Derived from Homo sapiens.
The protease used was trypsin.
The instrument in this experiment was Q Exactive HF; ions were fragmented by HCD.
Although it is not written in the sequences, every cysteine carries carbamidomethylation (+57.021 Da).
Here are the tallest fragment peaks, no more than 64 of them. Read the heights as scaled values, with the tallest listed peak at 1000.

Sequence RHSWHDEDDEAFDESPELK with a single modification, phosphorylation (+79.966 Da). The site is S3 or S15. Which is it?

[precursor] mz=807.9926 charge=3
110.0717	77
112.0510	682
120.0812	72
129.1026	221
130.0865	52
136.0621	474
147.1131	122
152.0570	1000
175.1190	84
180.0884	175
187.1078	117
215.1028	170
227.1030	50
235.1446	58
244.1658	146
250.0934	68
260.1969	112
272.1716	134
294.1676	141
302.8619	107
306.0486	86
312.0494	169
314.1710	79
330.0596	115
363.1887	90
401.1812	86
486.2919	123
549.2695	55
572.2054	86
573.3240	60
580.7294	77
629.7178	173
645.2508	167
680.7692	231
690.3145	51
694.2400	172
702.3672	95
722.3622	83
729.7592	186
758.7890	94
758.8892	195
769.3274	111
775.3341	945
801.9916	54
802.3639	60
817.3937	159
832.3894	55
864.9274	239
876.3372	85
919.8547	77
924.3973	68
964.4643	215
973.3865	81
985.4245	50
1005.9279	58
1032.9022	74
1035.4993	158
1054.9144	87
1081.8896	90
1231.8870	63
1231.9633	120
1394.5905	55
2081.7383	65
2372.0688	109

For b9²⁺ at 629.7178, b11²⁺ at 729.7592 and y8 at 964.4643, S3 gives a match and placement on S15 gives none. RHS(ph)WHDEDDEAFDESPELK, with S3 as the site.

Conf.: 0.99
Annotated peaks:
  110.0717 imm H
  120.0812 imm F
  129.1026 y1-H2O
  130.0865 y1-NH3
  147.1131 y1
  227.1030 int(PE)
  260.1969 y2
  294.1676 b2
  363.1887 b3-H3PO4
  401.1812 b6-H3PO4²⁺
  486.2919 y4
  549.2695 b4-H3PO4
  572.2054 b8²⁺
  573.3240 y5
  580.7294 b9-H3PO4²⁺
  629.7178 b9²⁺
  645.2508 b10-H3PO4²⁺
  680.7692 b11-H3PO4²⁺
  694.2400 b10²⁺
  702.3672 y6
  729.7592 b11²⁺
  775.3341 prec-H3PO4³⁺
  801.9916 prec-H2O³⁺
  817.3937 y7
  876.3372 b14-H3PO4²⁺
  919.8547 b15-H3PO4²⁺
  964.4643 y8
  1032.9022 b17-H3PO4²⁺
  1035.4993 y9
  1081.8896 b17²⁺
  1394.5905 y12